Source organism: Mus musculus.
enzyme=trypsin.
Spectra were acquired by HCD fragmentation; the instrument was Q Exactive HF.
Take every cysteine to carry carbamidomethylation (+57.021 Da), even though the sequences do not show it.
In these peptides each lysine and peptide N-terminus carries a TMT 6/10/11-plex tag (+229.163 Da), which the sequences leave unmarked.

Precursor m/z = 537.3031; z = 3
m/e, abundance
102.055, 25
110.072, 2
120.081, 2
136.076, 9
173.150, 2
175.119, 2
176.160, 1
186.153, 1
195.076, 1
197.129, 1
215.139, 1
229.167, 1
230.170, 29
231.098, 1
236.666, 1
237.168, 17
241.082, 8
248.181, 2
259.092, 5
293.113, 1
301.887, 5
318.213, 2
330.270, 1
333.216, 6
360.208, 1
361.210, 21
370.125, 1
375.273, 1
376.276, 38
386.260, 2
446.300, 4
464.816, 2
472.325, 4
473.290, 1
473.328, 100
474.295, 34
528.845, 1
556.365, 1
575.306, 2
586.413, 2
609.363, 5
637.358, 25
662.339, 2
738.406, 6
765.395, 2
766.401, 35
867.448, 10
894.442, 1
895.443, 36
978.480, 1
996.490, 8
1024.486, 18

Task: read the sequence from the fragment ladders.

The precursor ion (m/z 537.3031, charge 3+) has a neutral mass of 1608.887 Da.

The y ions, taken from the C-terminus, build up from water plus a proton (19.018):
y1 376.276: +357.258 = K(+229.16)
y2 473.328: +97.052 = P
y3 586.413: +113.085 = L/I
From the last y ion up to MH+: 1023.48 = a stretch of undetermined residues

b series, read from the N-terminus, beginning at a proton (1.007):
b1 361.210: +360.203 = M with the terminal +229.16
b2 474.295: +113.085 = L/I
b3 637.358: +163.063 = Y
b4 766.401: +129.043 = E
b5 895.443: +129.042 = E
b6 1024.486: +129.043 = E
Remaining mass between the last b ion and MH+ - H2O: 567.40 = a stretch of undetermined residues

The peptide in the match is MLYEEEIPK, at 1608.884 Da by calculation. Telling L from I takes more than these masses.

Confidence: high
Marked peaks: y2 at 473.328 | y1 at 376.276 | b5 at 895.443 | b4 at 766.401 | b2 at 474.295 | tag ion at 230.170 | imm E at 102.055 | b3 at 637.358 | b1 at 361.210 | b6 at 1024.486 | y2^2 at 237.168 | a5 at 867.448 | imm Y at 136.076 | a6 at 996.490 | EE-18 internal at 241.082 | a4 at 738.406 | a1 at 333.216 | EE internal at 259.092 | a3 at 609.363 | a2 at 446.300 | y3 at 586.413 | YE internal at 293.113 | EE-28 internal at 231.098